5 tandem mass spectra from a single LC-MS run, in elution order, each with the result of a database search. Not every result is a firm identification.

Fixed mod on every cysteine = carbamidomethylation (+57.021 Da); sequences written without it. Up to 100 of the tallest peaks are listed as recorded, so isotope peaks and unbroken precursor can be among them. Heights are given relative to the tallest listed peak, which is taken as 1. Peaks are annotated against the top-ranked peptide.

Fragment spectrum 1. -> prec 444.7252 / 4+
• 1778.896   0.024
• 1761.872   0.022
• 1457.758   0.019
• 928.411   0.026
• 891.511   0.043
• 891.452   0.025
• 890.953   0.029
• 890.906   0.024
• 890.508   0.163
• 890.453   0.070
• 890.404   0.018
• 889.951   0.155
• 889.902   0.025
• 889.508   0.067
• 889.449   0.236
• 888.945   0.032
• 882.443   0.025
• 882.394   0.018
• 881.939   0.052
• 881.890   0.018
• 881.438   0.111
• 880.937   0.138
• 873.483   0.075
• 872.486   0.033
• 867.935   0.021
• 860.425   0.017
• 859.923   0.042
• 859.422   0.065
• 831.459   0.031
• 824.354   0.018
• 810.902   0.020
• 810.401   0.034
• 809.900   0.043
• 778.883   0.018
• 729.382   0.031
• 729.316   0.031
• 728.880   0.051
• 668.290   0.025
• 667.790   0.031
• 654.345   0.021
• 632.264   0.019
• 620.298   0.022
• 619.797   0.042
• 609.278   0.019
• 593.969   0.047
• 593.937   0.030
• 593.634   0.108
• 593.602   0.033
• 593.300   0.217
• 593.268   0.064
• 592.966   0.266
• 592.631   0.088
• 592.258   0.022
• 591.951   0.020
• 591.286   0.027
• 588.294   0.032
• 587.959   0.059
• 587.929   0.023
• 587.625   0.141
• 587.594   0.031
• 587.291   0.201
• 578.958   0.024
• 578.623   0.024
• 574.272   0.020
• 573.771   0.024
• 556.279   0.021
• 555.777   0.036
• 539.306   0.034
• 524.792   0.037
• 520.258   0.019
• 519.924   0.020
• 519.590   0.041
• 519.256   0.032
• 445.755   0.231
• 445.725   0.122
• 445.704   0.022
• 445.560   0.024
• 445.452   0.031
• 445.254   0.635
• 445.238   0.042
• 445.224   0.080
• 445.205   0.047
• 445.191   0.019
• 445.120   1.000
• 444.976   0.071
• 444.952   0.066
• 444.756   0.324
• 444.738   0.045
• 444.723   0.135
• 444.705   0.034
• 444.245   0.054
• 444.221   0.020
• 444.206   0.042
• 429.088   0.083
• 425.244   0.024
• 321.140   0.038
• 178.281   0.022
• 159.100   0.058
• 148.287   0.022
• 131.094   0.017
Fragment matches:
z1 159.100
z5 539.306
z8^2 425.244
z10^2 524.792
z14^2 728.880
c3 321.140
c7 729.316
c9 928.411
c12^2 619.797
c16^2 809.900
z14+H 1457.758
precursor^4 444.723
precursor^3 592.631
c12^2 iso1 620.298
z14^2 iso1 729.382
c16^2 iso1 810.401
c16^2 iso2 810.902
Likeliest peptide: ESSSPSHQARPGVPPSR
Posterior probability: 0.90
Other candidates: none in contention
Chemical formula: C73H118N26O26; Precursor neutral mass: 1774.872 Da

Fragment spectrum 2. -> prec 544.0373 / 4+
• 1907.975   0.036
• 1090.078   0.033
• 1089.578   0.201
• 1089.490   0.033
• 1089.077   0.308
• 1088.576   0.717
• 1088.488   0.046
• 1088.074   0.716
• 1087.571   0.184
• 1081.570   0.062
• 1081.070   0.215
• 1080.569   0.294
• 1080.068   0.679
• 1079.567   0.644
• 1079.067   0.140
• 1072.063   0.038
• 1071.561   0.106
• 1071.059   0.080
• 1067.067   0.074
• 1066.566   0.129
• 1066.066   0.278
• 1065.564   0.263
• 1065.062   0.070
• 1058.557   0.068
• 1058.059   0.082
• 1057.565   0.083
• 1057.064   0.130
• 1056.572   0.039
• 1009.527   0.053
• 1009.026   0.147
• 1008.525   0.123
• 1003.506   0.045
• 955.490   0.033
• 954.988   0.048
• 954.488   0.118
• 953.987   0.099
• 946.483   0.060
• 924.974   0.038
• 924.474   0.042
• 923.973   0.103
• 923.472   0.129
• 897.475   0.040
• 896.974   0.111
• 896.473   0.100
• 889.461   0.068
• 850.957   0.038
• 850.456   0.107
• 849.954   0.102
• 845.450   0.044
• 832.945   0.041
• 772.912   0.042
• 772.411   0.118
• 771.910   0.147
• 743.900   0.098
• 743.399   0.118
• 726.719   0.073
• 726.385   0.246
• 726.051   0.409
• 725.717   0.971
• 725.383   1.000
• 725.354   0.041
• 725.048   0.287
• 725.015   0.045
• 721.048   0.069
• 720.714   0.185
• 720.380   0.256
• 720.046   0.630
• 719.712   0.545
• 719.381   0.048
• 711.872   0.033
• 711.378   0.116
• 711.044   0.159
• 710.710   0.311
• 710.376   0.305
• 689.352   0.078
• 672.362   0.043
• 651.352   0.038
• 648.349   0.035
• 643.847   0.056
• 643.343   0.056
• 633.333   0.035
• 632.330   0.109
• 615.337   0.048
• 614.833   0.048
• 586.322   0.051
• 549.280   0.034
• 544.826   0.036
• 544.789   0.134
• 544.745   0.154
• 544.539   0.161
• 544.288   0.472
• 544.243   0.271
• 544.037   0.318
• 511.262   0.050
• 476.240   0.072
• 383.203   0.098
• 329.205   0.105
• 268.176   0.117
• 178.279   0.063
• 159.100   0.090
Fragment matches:
y5 549.280
y6 648.349
z1 159.100
z3 329.205
z4 476.240
z6 632.330
z7 689.352
z13^2 586.322
z14^2 614.833
z15^2 643.343
z19^2 896.473
z20^2 953.987
c2 268.176
c3 383.203
c4 511.262
c7 889.461
c8 946.483
c9 1003.506
c11^2 615.337
c12^2 643.847
c13^2 672.362
c15^2 743.399
c16^2 771.910
c18^2 849.954
c19^2 923.472
c21^2 1008.525
z6+H 633.333
z20+H 1907.975
precursor^4 544.037
precursor^3 725.048
precursor^4 iso1 544.288
precursor^4 iso2 544.539
precursor^4 iso3 544.789
c15^2 iso1 743.900
c16^2 iso1 772.411
c16^2 iso2 772.912
c18^2 iso1 850.456
c18^2 iso2 850.957
z19^2 iso1 896.974
z19^2 iso2 897.475
c19^2 iso1 923.973
c19^2 iso2 924.474
c19^2 iso3 924.974
z20^2 iso1 954.488
z20^2 iso2 954.988
z20^2 iso3 955.490
c21^2 iso1 1009.026
c21^2 iso2 1009.527
Likeliest peptide: HIDQQIHGGLLGGAAGVGM(ox)LGR
Posterior probability: 0.99
Other candidates: none in contention
Chemical formula: C92H153N31O28S; Precursor neutral mass: 2172.120 Da

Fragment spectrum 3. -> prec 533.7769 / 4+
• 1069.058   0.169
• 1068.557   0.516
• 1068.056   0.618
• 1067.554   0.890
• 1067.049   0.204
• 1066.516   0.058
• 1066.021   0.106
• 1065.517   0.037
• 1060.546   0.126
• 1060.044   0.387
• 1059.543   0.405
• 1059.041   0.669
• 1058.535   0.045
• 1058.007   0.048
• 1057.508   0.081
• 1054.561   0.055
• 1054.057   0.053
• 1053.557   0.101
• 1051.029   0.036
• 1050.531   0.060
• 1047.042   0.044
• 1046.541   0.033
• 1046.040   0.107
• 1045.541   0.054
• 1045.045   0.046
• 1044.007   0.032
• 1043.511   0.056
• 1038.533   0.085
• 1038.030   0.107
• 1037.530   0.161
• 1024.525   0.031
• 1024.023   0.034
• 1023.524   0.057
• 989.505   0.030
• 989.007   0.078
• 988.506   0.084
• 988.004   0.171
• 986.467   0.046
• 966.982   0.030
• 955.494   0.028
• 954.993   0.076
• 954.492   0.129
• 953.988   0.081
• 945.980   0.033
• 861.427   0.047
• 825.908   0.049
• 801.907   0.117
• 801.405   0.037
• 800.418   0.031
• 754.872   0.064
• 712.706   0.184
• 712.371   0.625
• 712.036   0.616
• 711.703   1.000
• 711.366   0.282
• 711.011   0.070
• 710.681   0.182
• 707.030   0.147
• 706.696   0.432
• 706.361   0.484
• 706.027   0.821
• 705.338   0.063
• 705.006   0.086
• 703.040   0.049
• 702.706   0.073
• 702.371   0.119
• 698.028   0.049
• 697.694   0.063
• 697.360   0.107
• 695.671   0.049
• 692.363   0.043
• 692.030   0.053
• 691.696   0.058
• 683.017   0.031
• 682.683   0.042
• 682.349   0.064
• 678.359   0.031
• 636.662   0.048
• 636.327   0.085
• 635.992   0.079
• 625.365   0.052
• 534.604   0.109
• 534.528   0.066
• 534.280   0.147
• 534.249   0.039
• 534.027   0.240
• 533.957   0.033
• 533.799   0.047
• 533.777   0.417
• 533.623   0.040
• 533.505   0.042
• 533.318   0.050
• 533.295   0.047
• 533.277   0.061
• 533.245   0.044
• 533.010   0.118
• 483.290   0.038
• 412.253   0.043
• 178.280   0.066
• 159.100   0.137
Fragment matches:
z1 159.100
z3 412.253
z4 483.290
z6 625.365
z18^3 682.349
c13^2 754.872
c15^2 825.908
c16^2 861.427
c18^2 988.004
precursor^4 533.777
precursor^3 711.366
precursor^4 iso1 534.027
precursor^4 iso2 534.280
precursor^4 iso3 534.528
z18^3 iso1 682.683
z18^3 iso2 683.017
c18^2 iso1 988.506
c18^2 iso2 989.007
c18^2 iso3 989.505
Likeliest peptide: ALYDVAEAEERFPAAARPR
Posterior probability: 0.99
Other candidates: none in contention
Chemical formula: C94H146N28O29; Precursor neutral mass: 2131.078 Da

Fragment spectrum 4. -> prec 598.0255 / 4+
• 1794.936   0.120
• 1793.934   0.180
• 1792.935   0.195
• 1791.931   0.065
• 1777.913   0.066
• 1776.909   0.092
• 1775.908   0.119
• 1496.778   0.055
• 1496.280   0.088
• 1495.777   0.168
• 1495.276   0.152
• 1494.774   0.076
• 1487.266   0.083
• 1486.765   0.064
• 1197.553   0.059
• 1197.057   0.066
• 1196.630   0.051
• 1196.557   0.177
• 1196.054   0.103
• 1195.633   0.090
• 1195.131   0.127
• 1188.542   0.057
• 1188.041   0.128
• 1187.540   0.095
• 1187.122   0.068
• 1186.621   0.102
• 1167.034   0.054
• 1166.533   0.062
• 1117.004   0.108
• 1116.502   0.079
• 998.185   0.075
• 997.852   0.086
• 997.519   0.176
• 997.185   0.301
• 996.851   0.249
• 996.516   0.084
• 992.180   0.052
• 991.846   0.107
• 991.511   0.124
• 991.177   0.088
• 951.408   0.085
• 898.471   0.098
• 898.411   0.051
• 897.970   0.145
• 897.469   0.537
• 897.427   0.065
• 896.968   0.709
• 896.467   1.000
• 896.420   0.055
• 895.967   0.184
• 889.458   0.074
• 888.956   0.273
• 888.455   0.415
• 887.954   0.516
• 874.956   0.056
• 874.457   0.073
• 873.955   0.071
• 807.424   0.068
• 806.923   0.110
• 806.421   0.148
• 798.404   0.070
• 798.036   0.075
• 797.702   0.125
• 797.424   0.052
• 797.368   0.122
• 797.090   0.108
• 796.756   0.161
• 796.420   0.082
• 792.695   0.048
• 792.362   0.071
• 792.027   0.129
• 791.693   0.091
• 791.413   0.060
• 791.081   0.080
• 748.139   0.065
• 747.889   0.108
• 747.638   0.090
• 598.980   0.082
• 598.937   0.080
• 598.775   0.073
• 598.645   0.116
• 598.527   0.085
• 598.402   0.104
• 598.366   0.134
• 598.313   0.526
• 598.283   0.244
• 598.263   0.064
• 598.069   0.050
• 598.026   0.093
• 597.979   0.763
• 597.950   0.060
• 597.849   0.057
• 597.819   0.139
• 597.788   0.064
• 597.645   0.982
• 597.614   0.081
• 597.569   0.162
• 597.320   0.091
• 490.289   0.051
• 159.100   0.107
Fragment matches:
z1 159.100
z4 490.289
c19^2 1116.502
precursor^4 598.026
c19^2 iso1 1117.004
Likeliest peptide: ECDHSNNERLEGAEIEAFLR
Posterior probability: 0.90
Other candidates: none in contention
Chemical formula: C98H153N31O37S; Precursor neutral mass: 2388.073 Da

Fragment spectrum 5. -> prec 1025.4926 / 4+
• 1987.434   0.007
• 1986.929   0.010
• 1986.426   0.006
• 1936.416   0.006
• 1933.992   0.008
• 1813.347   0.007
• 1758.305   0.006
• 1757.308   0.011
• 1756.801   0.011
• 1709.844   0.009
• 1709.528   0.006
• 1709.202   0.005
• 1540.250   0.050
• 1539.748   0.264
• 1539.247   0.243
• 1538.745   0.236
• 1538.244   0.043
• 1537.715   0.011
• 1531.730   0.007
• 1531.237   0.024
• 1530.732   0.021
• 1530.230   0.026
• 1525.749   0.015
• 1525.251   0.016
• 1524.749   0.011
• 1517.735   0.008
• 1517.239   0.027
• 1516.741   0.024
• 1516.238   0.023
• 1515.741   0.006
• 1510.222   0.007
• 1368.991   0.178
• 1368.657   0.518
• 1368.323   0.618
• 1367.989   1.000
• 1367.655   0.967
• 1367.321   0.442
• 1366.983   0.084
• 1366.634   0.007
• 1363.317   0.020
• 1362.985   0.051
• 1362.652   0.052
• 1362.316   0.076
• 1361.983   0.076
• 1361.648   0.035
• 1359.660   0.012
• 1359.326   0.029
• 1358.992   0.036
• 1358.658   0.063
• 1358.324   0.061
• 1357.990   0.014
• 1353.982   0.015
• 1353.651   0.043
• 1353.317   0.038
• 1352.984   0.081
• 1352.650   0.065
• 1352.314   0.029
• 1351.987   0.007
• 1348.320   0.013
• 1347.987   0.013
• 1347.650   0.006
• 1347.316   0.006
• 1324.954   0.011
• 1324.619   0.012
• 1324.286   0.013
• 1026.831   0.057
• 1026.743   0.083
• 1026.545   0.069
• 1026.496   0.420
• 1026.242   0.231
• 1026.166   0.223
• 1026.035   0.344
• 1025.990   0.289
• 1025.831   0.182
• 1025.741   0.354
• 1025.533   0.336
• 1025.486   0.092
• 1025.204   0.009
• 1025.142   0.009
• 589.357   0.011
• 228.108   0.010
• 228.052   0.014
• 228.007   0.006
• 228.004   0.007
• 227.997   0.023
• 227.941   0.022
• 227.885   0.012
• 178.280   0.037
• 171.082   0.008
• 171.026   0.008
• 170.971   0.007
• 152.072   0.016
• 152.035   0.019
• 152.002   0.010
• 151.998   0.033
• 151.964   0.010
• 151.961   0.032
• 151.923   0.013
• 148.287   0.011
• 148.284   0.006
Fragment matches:
z5 589.357
precursor^4 1025.486
precursor^3 1366.983
precursor^4 iso1 1025.741
precursor^4 iso2 1025.990
precursor^4 iso3 1026.242
Likeliest peptide: LYRPDSPQYQAVSM(ox)AYGEHLM(ox)QEHLYEPAGLVFAR
Posterior probability: 0.60
Other candidates: none in contention
Precursor neutral mass: 4097.941 Da

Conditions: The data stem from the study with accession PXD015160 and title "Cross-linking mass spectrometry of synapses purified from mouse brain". In terms of species, the sample is from Mus musculus. Cross-linking mass spectrometry of mouse hippocampal synaptosomes cross-linked with DSSO to map synaptic protein complexes. Three biologically independent replicates were analysed, each fractionated by strong cation exchange. Conditions of this sample: material: hippocampal synaptosomes; treatment: DSSO cross-linking. The digest was prepared with trypsin. Acquired on LTQ Orbitrap with ETD.